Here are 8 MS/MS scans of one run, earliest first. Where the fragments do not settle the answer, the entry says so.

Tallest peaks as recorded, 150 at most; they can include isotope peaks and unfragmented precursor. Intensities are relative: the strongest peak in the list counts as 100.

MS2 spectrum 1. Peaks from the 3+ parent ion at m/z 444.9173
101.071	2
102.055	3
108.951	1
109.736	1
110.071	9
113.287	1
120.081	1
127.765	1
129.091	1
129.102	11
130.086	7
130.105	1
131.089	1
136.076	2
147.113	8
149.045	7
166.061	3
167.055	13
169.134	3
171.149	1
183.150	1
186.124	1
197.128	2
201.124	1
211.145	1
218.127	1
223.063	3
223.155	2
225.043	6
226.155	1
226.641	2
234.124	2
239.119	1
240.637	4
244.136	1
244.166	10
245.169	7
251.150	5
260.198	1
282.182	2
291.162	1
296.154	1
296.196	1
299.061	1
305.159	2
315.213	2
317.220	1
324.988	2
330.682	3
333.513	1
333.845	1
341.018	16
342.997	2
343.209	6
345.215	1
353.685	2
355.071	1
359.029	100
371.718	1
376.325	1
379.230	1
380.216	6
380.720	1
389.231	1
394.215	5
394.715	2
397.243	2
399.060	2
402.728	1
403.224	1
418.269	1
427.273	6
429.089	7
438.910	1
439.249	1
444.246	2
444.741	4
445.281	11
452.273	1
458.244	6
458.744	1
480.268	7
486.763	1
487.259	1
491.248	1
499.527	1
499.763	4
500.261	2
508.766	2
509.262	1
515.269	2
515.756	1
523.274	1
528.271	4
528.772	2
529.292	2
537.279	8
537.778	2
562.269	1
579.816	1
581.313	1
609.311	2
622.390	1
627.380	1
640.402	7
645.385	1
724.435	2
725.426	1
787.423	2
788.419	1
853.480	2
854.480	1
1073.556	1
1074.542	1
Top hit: no confident match
Measured neutral mass: 1331.730 Da

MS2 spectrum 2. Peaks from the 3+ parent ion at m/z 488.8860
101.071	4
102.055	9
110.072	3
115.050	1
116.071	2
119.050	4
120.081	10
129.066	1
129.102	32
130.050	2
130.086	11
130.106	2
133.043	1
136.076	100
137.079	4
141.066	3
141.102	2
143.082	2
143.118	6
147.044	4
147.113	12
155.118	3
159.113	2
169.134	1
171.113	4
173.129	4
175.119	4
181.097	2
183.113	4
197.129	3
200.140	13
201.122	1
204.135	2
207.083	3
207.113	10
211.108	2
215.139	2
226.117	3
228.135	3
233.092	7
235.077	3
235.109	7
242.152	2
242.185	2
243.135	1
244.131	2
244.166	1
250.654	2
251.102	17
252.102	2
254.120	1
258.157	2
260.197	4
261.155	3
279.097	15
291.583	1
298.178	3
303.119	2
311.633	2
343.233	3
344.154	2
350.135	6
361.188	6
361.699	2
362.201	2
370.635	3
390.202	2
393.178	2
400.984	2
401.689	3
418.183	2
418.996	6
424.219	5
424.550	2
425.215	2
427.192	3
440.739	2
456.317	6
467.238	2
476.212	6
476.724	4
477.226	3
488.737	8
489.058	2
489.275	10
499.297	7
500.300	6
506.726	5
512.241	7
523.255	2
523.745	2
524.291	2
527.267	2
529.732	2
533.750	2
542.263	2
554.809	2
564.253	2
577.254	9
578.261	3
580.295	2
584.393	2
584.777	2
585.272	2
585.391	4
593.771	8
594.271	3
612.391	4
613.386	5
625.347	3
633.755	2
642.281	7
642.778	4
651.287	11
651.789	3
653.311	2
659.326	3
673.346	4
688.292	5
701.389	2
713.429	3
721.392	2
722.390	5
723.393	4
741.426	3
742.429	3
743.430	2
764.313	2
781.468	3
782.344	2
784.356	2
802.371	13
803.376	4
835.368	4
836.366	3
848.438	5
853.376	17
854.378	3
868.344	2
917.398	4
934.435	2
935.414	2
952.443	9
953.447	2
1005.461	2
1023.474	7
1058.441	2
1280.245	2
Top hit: YDYAVAEQC(+57.02)PVK with a sodium ion in place of a proton (+21.982 Da) (unlocalised), fairly confident, 90%
Organism: Saccharomyces cerevisiae; Measured neutral mass: 1463.636 Da
Fragment annotation:
mz,ion
147.113,y1 +K
343.233,y3 +PV
782.344,y6 +E(+21.98)QC(+57.02)
853.376,y7 +A
427.192,y7(2+)
952.443,y8 +V
476.724,y8(2+)
1023.474,y9 +A
512.241,y9(2+)
593.771,y10(2+) +Y
651.287,y11(2+) +D
279.097,b2 +YD
129.102,y1-18
130.086,y1-17
835.368,y7-18
418.183,y7-18(2+)
934.435,y8-18
935.414,y8-17
1005.461,y9-18
584.777,y10-18(2+)
585.272,y10-17(2+)
642.281,y11-18(2+)
251.102,a2
143.118,int(AV-28)
171.113,int(AV)
101.071,imm. Q
133.043,imm. C(cam)
136.076,imm. Y
130.106,y1-18 iso1
137.079,imm. Y iso1
477.226,y8(2+) iso1
594.271,y10(2+) iso1
642.778,y11-18(2+) iso1
651.789,y11(2+) iso1
836.366,y7-18 iso1
854.378,y7 iso1
953.447,y8 iso1

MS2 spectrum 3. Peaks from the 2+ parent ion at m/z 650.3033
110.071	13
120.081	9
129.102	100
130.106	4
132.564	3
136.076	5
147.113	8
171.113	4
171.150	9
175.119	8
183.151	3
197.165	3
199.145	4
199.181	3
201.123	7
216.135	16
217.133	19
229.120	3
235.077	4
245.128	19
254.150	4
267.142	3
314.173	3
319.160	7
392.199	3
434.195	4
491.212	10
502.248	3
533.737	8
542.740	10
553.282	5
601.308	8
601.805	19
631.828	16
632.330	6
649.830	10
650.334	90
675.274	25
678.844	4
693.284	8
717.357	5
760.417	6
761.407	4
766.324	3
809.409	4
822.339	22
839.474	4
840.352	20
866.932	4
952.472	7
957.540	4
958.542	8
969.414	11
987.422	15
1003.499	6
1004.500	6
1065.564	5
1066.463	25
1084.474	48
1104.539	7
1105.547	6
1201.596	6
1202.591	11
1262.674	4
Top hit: SKPFFW(+15.99)GDGDK, fairly confident, 90%
Molecular formula: C61H82N14O18; Monoisotopic mass: 1298.5932 Da; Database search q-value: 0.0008; Organism: Saccharomyces cerevisiae; Measured neutral mass: 1298.592 Da; Residues the ladder does not order: S1-K2, G9-D10
Fragment annotation:
mz,ion
147.113,y1 +K
319.160,y3 +GD
434.195,y4 +D
491.212,y5 +G
693.284,y6 +W(+15.99)
840.352,y7 +F
987.422,y8 +F
1084.474,y9 +P
542.740,y9(2+)
216.135,b2 +SK
809.409,b6
129.102,y1-18
675.274,y6-18
822.339,y7-18
969.414,y8-18
1066.463,y9-18
533.737,y9-18(2+)
217.133,int(PF-28)
245.128,int(PF)
392.199,int(PFF)
766.324,int(PFFW(+15.99)GD)
120.081,imm. F
130.106,y1-18 iso1

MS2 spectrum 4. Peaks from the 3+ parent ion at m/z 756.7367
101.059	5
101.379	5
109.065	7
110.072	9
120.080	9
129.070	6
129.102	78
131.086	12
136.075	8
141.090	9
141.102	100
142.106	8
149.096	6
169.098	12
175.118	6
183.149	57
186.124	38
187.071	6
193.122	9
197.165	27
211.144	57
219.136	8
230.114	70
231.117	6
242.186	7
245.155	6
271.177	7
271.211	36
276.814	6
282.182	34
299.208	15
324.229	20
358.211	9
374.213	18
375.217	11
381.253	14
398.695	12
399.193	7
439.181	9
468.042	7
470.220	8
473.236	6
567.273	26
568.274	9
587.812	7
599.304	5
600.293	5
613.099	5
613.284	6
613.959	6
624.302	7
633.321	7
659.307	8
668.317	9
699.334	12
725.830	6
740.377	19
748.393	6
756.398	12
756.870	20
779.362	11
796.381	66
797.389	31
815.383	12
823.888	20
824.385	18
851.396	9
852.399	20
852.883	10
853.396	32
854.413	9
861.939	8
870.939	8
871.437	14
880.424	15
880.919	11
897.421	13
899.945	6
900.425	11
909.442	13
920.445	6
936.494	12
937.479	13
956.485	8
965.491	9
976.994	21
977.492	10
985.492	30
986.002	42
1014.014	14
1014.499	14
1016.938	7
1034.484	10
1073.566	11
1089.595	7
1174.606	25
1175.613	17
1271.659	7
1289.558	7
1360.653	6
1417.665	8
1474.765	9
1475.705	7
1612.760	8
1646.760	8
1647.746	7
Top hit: K(+57.02)IPLLGPTLEDHTPPEDKPN, tentative, 55%; (+57.02)-KIPLLGPTLEDHTPPEDKPN, doubtful, 15%; something else, doubtful, 30%
Positional isomers that this scan does not fully resolve.
Measured neutral mass: 2267.188 Da
Fragment annotation (best match):
mz,ion
230.114,y2 +PN
358.211,y3 +K
473.236,y4 +D
699.334,y6 +PE
796.381,y7 +P
398.695,y7(2+)
897.421,y8 +T
1034.484,y9 +H
1646.760,y15
823.888,y15(2+)
880.424,y16(2+) +L
985.492,y18(2+) +PL
299.208,b2 +K(+57.02)I
779.362,y7-17
815.383,y15-17(2+)
871.437,y16-18(2+)
976.994,y18-17(2+)
282.182,b2-17
141.102,b2-18(2+)
271.211,a2
324.229,int(IPL)
381.253,int(PLLG)
439.181,int(PPED)
110.072,imm. H
231.117,y2 iso1
797.389,y7 iso1
824.385,y15(2+) iso1
880.919,y16(2+) iso1
977.492,y18-17(2+) iso1
986.002,y18(2+) iso1

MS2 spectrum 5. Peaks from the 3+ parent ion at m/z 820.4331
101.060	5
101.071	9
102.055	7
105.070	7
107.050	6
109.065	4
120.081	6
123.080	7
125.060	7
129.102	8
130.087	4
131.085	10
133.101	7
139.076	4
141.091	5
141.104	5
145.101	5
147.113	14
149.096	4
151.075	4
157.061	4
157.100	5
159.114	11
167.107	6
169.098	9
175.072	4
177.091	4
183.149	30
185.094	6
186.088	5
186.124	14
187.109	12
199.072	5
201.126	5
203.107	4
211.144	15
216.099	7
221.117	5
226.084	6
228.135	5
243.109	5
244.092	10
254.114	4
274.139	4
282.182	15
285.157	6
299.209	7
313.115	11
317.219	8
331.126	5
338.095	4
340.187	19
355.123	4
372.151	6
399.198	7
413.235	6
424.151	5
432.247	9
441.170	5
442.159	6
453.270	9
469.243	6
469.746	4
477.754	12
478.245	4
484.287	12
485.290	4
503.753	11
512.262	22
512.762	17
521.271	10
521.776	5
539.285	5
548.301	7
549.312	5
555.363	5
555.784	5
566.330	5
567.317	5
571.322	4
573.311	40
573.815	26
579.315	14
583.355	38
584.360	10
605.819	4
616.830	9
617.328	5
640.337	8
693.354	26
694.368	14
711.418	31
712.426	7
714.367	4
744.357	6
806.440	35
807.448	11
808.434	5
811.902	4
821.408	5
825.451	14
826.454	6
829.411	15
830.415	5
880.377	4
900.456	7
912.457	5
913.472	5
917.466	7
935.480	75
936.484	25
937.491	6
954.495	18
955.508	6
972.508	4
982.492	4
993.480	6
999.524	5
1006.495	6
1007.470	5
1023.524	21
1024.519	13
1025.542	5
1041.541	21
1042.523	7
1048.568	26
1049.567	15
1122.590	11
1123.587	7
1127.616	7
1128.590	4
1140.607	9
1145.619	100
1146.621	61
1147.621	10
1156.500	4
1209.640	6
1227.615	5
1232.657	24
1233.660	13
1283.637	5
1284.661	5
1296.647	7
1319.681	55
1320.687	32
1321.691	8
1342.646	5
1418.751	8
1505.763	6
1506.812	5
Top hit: LK(+57.02)NAVQNESVSSPIELNFDAVK, leaning, 65%; (+57.02)-LKNAVQNESVSSPIELNFDAVK, doubtful, 5%; something else, doubtful, 30%
Positional isomers that this scan does not fully resolve.
Measured neutral mass: 2458.277 Da
Fragment annotation (best match):
mz,ion
147.113,y1 +K
317.219,y3 +AV
159.114,y3(2+)
432.247,y4 +D
579.315,y5 +F
693.354,y6 +N
806.440,y7 +L
935.480,y8 +E
1048.568,y9 +I
1145.619,y10 +P
573.311,y10(2+)
1232.657,y11 +S
616.830,y11(2+)
1319.681,y12 +S
1418.751,y13 +V
1505.763,y14 +S
299.209,b2 +LK(+57.02)
484.287,b4 +NA
583.355,b5 +V
711.418,b6 +Q
825.451,b7 +N
413.235,b7(2+)
954.495,b8 +E
477.754,b8(2+)
1041.541,b9 +S
521.271,b9(2+)
1140.607,b10 +V
1227.615,b11 +S
129.102,y1-18
130.087,y1-17
917.466,y8-18
1127.616,y10-18
1128.590,y10-17
282.182,b2-17
141.104,b2-18(2+)
566.330,b5-17
808.434,b7-17
469.243,b8-17(2+)
1023.524,b9-18
512.262,b9-18(2+)
1122.590,b10-18
1209.640,b11-18
605.819,b11-17(2+)
1296.647,b12-18
1506.812,b14-18
555.363,a5
157.061,int(SS-18)
169.098,int(SV-18)
175.072,int(SS)
183.149,int(PI-28)
185.094,int(SP)
186.088,int(NA)
187.109,int(SV)
211.144,int(PI)
216.099,int(NE-28)
226.084,int(NE-18)
228.135,int(VQ)
243.109,int(QN)
244.092,int(NE)
274.139,int(SVS)
285.157,int(NAV)
313.115,int(NES-18)
331.126,int(NES)
340.187,int(PIE)
372.151,int(QNE)
453.270,int(PIEL)
567.317,int(PIELN)
101.071,imm. Q
102.055,imm. E
120.081,imm. F
469.746,b8-17(2+) iso1
485.290,b4 iso1
512.762,b9-18(2+) iso1
521.776,b9(2+) iso1
573.815,y10(2+) iso1
584.360,b5 iso1
617.328,y11(2+) iso1
712.426,b6 iso1
807.448,y7 iso1
826.454,b7 iso1
936.484,y8 iso1
937.491,y8 iso2
1024.519,b9-18 iso1
1049.567,y9 iso1
1123.587,b10-18 iso1
1146.621,y10 iso1
1147.621,y10 iso2
1233.660,y11 iso1
1320.687,y12 iso1
1321.691,y12 iso2

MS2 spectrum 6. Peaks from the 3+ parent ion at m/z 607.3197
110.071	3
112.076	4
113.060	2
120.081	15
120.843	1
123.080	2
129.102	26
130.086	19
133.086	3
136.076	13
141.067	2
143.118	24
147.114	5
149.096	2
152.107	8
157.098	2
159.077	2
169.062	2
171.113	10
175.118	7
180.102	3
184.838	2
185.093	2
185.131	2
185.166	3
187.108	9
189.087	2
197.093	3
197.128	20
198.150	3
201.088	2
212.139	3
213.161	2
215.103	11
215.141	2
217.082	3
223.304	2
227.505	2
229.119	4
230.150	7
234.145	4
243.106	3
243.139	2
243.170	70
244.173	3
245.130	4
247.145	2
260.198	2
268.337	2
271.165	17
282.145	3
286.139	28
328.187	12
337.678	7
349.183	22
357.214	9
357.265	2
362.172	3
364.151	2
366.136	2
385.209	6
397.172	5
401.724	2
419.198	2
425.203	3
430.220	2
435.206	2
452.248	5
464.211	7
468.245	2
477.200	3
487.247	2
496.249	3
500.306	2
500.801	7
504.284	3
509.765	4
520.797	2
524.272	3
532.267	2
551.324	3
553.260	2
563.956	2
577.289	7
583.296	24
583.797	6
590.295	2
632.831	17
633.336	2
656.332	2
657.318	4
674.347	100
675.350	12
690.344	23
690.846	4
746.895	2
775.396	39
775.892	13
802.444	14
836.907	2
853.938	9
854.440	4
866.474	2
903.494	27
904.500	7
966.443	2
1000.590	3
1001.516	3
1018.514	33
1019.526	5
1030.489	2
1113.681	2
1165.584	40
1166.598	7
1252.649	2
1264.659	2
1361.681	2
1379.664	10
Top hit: unknown
Measured neutral mass: 1818.937 Da

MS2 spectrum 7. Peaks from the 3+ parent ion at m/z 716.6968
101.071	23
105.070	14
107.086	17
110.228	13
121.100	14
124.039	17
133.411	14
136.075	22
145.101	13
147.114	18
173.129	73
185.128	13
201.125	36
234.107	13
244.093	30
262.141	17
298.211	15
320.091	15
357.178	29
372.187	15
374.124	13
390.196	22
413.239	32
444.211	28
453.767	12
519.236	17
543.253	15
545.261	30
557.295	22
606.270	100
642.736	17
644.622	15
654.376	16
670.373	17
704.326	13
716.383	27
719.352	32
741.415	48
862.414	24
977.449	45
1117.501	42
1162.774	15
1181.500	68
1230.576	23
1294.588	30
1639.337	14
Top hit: SLQDIIAILGM(+15.99)DE(+14.02)LSEQDK, fairly confident, 85%; something else, doubtful, 15%
Molecular formula: C91H154N22O35S; Monoisotopic mass: 2147.0668 Da; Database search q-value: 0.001; Organism: Saccharomyces cerevisiae; Measured neutral mass: 2147.069 Da; Residues the ladder does not order: S1-L2, Q3-D4, G10-M11
Fragment annotation:
mz,ion
147.114,y1 +K
262.141,y2 +D
390.196,y3 +Q
519.236,y4 +E
606.270,y5 +S
719.352,y6 +L
862.414,y7 +E(+14.02)
977.449,y8 +D
1181.500,y10 +GM(+15.99)
1294.588,y11 +L
704.326,y12(2+) +I
201.125,b2 +SL
444.211,b4 +QD
557.295,b5 +I
670.373,b6 +I
741.415,b7 +A
372.187,y3-18
1117.501,y10-64
173.129,a2
185.128,int(IA)
244.093,int(QD)
298.211,int(IIA)
320.091,int(GM(+15.99)D)
357.178,int(LQD)
413.239,int(DIIA)
101.071,imm. Q

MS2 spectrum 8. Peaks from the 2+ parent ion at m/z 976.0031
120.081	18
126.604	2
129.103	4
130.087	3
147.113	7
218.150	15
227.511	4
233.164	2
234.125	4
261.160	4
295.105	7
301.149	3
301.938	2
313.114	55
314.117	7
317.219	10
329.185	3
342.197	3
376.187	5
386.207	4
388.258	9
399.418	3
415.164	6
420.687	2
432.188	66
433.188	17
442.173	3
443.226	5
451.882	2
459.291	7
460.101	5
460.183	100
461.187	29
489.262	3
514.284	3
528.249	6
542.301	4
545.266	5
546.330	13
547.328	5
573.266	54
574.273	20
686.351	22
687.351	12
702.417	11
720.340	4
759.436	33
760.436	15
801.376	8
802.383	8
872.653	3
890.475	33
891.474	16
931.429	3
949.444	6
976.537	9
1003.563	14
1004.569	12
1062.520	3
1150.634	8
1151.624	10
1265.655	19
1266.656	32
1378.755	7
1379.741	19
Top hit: (-18.01)-ESNFLIDFLMGGVSAAVAK, leaning, 75%; something else, doubtful, 25%
Measured neutral mass: 1949.992 Da
Fragment annotation:
mz,ion
147.113,y1 +K
218.150,y2 +A
317.219,y3 +V
388.258,y4 +A
459.291,y5 +A
546.330,y6 +S
702.417,y8 +GV
759.436,y9 +G
890.475,y10 +M
1003.563,y11 +L
1150.634,y12 +F
1265.655,y13 +D
1378.755,y14 +I
313.114,b3 +(-18.01)-ESN
460.183,b4 +F
573.266,b5 +L
686.351,b6 +I
801.376,b7 +D
129.103,y1-18
130.087,y1-17
295.105,b3-18
442.173,b4-18
931.429,b8-17
432.188,a4
233.164,int(FL-28)
261.160,int(FL)
301.149,int(GGVS)
376.187,int(IDF)
120.081,imm. F
314.117,b3 iso1
433.188,a4 iso1
461.187,b4 iso1
547.328,y6 iso1
574.273,b5 iso1
687.351,b6 iso1
760.436,y9 iso1
802.383,b7 iso1
891.474,y10 iso1
1004.569,y11 iso1

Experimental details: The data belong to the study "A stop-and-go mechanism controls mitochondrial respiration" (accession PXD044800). The biological source of the sample is Saccharomyces cerevisiae. Conditions of this sample: material: mitochondria. Proteins were digested with trypsin. Measured on Orbitrap Exploris 480.